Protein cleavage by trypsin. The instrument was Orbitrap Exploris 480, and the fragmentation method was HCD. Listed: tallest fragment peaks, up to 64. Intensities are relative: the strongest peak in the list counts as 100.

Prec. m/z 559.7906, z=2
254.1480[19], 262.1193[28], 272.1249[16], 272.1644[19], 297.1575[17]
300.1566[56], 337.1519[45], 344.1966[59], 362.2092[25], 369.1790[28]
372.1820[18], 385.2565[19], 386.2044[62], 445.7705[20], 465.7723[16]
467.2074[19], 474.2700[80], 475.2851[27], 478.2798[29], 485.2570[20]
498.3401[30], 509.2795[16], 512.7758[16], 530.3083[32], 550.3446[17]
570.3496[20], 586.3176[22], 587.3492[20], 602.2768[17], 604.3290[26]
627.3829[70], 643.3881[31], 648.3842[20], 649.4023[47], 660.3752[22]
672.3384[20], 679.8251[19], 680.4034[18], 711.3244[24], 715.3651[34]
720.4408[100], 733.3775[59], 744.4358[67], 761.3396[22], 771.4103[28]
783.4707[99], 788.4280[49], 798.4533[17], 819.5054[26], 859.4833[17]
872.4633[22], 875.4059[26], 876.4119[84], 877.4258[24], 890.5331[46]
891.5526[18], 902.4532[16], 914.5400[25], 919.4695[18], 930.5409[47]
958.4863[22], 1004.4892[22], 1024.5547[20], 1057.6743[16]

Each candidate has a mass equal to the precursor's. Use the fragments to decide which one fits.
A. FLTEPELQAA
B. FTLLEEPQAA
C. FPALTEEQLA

Best fit: B
Totals of matched b and y ions: 2 for A, 6 for B and 0 for C.

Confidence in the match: 0.99
Peak assignments:
mz,ion
386.2044,y4
733.3775,b6
344.1966,b3-H2O
715.3651,b6-H2O
369.1790,y4-NH3
475.2851,b4
604.3290,b5
362.2092,b3
586.3176,b5-H2O
958.4863,b8
272.1249,y3-NH3